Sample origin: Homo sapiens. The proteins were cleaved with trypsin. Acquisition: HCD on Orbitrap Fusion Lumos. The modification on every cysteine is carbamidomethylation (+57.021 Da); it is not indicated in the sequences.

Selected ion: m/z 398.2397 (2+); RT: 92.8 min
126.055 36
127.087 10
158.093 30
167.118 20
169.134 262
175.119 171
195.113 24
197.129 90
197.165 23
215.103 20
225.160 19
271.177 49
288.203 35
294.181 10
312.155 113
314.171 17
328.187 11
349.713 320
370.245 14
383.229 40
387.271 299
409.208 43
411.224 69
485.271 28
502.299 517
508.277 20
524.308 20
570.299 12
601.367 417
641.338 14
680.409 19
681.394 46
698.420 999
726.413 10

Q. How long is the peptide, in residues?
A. Length: 7 residues.

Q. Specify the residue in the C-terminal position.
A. Arginine [R].

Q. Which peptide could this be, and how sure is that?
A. PPVDVLR 99%

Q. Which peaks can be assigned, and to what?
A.
  158.093 y1-NH3
  167.118 a2
  169.134 internal PV-CO
  175.119 y1
  195.113 b2
  197.129 internal PV
  215.103 internal VD
  271.177 y2-NH3
  288.203 y2
  294.181 b3
  312.155 internal PVD
  314.171 internal VDV
  328.187 internal DVL
  349.713 y6 2+
  370.245 y3-NH3
  387.271 y3
  409.208 b4
  411.224 internal PVDV
  485.271 y4-NH3
  502.299 y4
  508.277 b5
  524.308 internal PVDVL
  601.367 y5
  680.409 y6-H2O
  681.394 y6-NH3
  698.420 y6